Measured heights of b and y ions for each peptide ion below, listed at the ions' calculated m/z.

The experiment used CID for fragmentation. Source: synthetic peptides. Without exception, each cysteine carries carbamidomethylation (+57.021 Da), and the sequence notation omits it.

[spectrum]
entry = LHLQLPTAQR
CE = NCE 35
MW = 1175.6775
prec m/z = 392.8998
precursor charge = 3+
n,mz,Int.,assignment
1,874.515,1,b8
2,803.477,1,b7
3,685.399,2,y6
4,605.377,100,b5
5,572.315,37,y5
6,532.304,2,y9^2
7,501.790,1,b9^2
8,492.293,94,b4
9,475.262,12,y4
10,463.775,2,y8^2
11,437.761,7,b8^2
12,407.233,5,y7^2
13,402.242,6,b7^2
14,374.215,9,y3
15,364.234,10,b3
16,351.719,10,b6^2
17,343.203,5,y6^2
18,303.192,56,b5^2
19,303.178,56,y2
20,286.661,56,y5^2
21,251.150,52,b2
22,246.650,9,b4^2
23,238.135,1,y4^2
24,175.119,3,y1
25,152.092,1,y2^2
26,126.079,1,b2^2

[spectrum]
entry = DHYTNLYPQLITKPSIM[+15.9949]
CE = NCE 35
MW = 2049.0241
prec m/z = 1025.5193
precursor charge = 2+
n,mz,Int.,assignment
1,1004.447,3,b8
2,968.006,18,y16^2
3,942.996,21,b16^2
4,918.533,8,y8
5,907.394,100,b7
6,899.476,3,y15^2
7,886.454,3,b15^2
8,817.945,1,y14^2
9,805.449,16,y7
10,794.412,3,b13^2
11,767.421,1,y13^2
12,744.331,38,b6
13,730.364,1,b12^2
14,710.399,1,y12^2
15,692.365,17,y6
16,679.841,1,b11^2
17,631.247,5,b5
18,623.299,1,b10^2
19,591.317,9,y5
20,572.326,1,y10^2
21,517.204,2,b4
22,463.222,23,y4
23,416.156,8,b3
24,366.169,1,y3

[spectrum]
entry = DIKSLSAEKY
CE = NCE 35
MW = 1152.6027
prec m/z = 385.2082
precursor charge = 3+
n,mz,Int.,assignment
1,844.441,1,b8
2,797.404,1,y7
3,715.398,1,b7
4,710.372,1,y6
5,644.361,8,b6
6,597.288,14,y5
7,557.329,21,b5
8,519.795,2,y9^2
9,510.256,48,y4
10,486.772,2,b9^2
11,463.253,100,y8^2
12,444.245,3,b4
13,439.219,28,y3
14,422.724,2,b8^2
15,399.206,1,y7^2
16,358.203,5,b7^2
17,357.213,4,b3
18,355.690,1,y6^2
19,322.684,29,b6^2
20,310.176,3,y2
21,299.148,54,y5^2
22,279.168,3,b5^2
23,255.632,27,y4^2
24,229.118,26,b2
25,220.113,1,y3^2
26,182.081,5,y1
27,179.110,1,b3^2

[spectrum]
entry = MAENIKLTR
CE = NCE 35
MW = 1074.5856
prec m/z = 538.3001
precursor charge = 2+
n,mz,Int.,assignment
1,944.552,20,y8
2,901.481,10,b8
3,873.515,46,y7
4,800.433,14,b7
5,744.473,55,y6
6,687.349,5,b6
7,630.430,32,y5
8,559.254,27,b5
9,517.346,100,y4
10,472.780,64,y8^2
11,451.244,3,b8^2
12,446.170,18,b4
13,437.261,74,y7^2
14,389.251,58,y3
15,372.740,26,y6^2
16,344.178,2,b6^2
17,332.127,14,b3
18,276.167,22,y2
19,259.176,2,y4^2
20,203.085,16,b2
21,175.119,24,y1

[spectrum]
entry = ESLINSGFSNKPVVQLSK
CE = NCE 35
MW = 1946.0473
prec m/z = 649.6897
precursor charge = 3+
n,mz,Int.,assignment
1,1390.769,1,y13
2,1274.638,1,b12
3,1177.585,1,b11
4,1099.647,1,y10
5,1049.490,1,b10
6,1012.615,1,y9
7,935.447,1,b9
8,909.510,1,y17^2
9,898.572,1,y8
10,865.994,7,y16^2
11,857.462,1,b16^2
12,848.415,1,b8
13,809.452,22,y15^2
14,800.920,2,b15^2
15,770.477,11,y7
16,752.910,100,y14^2
17,701.346,1,b7
18,695.888,21,y13^2
19,687.357,1,b13^2
20,673.424,1,y6
21,652.372,1,y12^2
22,644.325,1,b6
23,637.822,31,b12^2
24,623.861,3,y11^2
25,589.296,1,b11^2
26,574.356,2,y5
27,557.293,1,b5
28,550.327,8,y10^2
29,506.811,1,y9^2
30,475.287,1,y4
31,449.790,1,y8^2
32,443.250,1,b4
33,385.742,3,y7^2
34,347.229,1,y3
35,337.216,1,y6^2
36,330.166,1,b3
37,287.682,1,y5^2
38,234.145,1,y2
39,217.082,1,b2

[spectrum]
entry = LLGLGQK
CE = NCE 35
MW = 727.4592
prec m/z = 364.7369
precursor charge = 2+
n,mz,Int.,assignment
1,615.382,8,y6
2,582.361,1,b6
3,502.298,100,y5
4,454.302,1,b5
5,445.277,2,y4
6,397.281,2,b4
7,332.193,5,y3
8,308.195,1,y6^2
9,284.197,3,b3
10,275.171,1,y2
11,251.653,1,y5^2
12,227.175,32,b2
13,147.113,1,y1

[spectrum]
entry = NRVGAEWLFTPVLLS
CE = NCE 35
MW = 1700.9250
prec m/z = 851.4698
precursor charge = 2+
n,mz,Int.,assignment
1,1483.806,3,b13
2,1431.788,1,y13
3,1370.722,8,b12
4,1332.720,1,y12
5,1275.698,1,y11
6,1271.653,1,b11
7,1204.661,1,y10
8,1174.600,34,b10
9,1075.619,3,y9
10,1073.553,23,b9
11,926.484,11,b8
12,889.539,2,y8
13,813.400,6,b7
14,798.948,100,b14^2
15,794.448,1,y14^2
16,776.455,12,y7
17,742.406,57,b13^2
18,685.864,9,b12^2
19,636.330,1,b11^2
20,629.387,12,y6
21,627.321,5,b6
22,587.804,1,b10^2
23,537.280,1,b9^2
24,528.339,15,y5
25,498.278,1,b5
26,463.746,1,b8^2
27,431.286,1,y4
28,427.241,1,b4
29,407.204,1,b7^2
30,370.220,1,b3
31,332.218,1,y3
32,271.151,1,b2

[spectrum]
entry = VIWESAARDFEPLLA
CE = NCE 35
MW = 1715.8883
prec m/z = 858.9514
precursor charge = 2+
n,mz,Int.,assignment
1,1617.827,1,y14
2,1514.764,4,b13
3,1504.743,1,y13
4,1401.680,1,b12
5,1318.664,1,y12
6,1304.627,57,b11
7,1189.621,1,y11
8,1175.584,11,b10
9,1102.589,1,y10
10,1031.552,2,y9
11,1028.516,2,b9
12,960.515,2,y8
13,913.489,5,b8
14,814.428,100,b14^2
15,804.414,1,y7
16,757.886,37,b13^2
17,757.388,1,b7
18,752.875,2,y13^2
19,701.344,12,b12^2
20,689.387,1,y6
21,686.351,1,b6
22,652.817,2,b11^2
23,615.314,1,b5
24,595.314,1,y11^2
25,588.296,1,b10^2
26,542.318,4,y5
27,528.282,1,b4
28,516.280,1,y9^2
29,514.762,1,b9^2
30,480.761,1,y8^2
31,457.248,1,b8^2
32,413.276,21,y4
33,399.239,1,b3
34,316.223,1,y3

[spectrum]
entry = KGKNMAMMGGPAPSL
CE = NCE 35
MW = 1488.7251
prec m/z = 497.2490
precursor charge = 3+
n,mz,Int.,assignment
1,1358.638,1,b14
2,1103.516,1,b11
3,1006.463,1,b10
4,949.442,1,b9
5,931.438,1,y10
6,892.420,1,b8
7,860.400,1,y9
8,761.380,1,b7
9,729.360,1,y8
10,681.322,14,y14^2
11,679.823,48,b14^2
12,636.307,6,b13^2
13,630.339,2,b6
14,598.320,1,y7
15,587.780,100,b12^2
16,559.302,1,b5
17,552.262,1,b11^2
18,541.298,1,y6
19,503.735,1,b10^2
20,484.277,1,y5
21,475.224,2,b9^2
22,446.714,3,b8^2
23,428.262,1,b4
24,387.224,1,y4
25,381.193,2,b7^2
26,316.187,35,y3
27,314.219,1,b3
28,280.155,1,b5^2
29,219.134,2,y2
30,186.124,1,b2

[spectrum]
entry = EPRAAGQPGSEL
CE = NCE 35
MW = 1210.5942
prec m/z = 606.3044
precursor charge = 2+
n,mz,Int.,assignment
1,1080.507,1,b11
2,985.506,1,y10
3,951.464,2,b10
4,864.432,1,b9
5,829.405,1,y9
6,807.411,1,b8
7,758.368,1,y8
8,710.358,24,b7
9,687.331,3,y7
10,630.309,1,y6
11,582.299,1,b6
12,541.783,2,y11^2
13,540.757,11,b11^2
14,525.278,1,b5
15,502.251,100,y5
16,493.257,1,y10^2
17,476.236,1,b10^2
18,454.241,1,b4
19,432.720,1,b9^2
20,405.198,1,y4
21,404.209,1,b8^2
22,383.204,1,b3
23,348.177,1,y3
24,291.653,1,b6^2
25,261.145,2,y2

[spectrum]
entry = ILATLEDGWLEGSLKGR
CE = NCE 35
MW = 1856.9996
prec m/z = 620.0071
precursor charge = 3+
n,mz,Int.,assignment
1,1346.670,1,y12
2,1298.663,1,b12
3,1241.641,1,b11
4,1112.599,1,b10
5,1102.600,1,y10
6,1045.579,1,y9
7,999.515,1,b9
8,872.965,7,y16^2
9,859.500,1,y8
10,842.451,1,b16^2
11,816.423,100,y15^2
12,813.435,1,b8
13,780.904,19,y14^2
14,756.414,1,b7
15,746.416,1,y7
16,730.381,11,y13^2
17,673.839,16,y12^2
18,641.387,1,b6
19,617.373,1,y6
20,609.317,3,y11^2
21,560.352,1,y5
22,551.804,1,y10^2
23,523.293,1,y9^2
24,512.344,2,b5
25,473.319,1,y4
26,430.253,1,y8^2
27,399.260,2,b4
28,373.711,1,y7^2
29,360.235,1,y3
30,309.190,1,y6^2
31,298.213,2,b3
32,280.679,1,y5^2
33,237.163,1,y4^2
34,232.140,1,y2
35,227.175,8,b2

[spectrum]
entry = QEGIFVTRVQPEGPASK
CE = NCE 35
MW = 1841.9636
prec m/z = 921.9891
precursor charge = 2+
n,mz,Int.,assignment
1,1714.912,1,y16
2,1696.865,1,b16
3,1585.870,4,y15
4,1441.743,8,b13
5,1415.764,17,y13
6,1384.722,21,b12
7,1268.696,9,y12
8,1255.679,2,b11
9,1169.627,23,y11
10,1158.627,100,b10
11,1068.580,6,y10
12,1030.568,12,b9
13,931.500,3,b8
14,848.936,10,b16^2
15,813.410,6,y8
16,805.420,4,b15^2
17,793.438,65,y15^2
18,775.398,12,b7
19,764.928,9,y14^2
20,721.375,3,b13^2
21,708.386,19,y13^2
22,685.352,94,y7
23,634.852,5,y12^2
24,628.343,7,b11^2
25,588.299,4,y6
26,585.317,1,y11^2
27,575.282,5,b5
28,534.793,3,y10^2
29,466.253,1,b8^2
30,459.256,32,y5
31,428.214,4,b4
32,407.209,2,y8^2
33,402.235,11,y4
34,315.130,3,b3
35,258.108,1,b2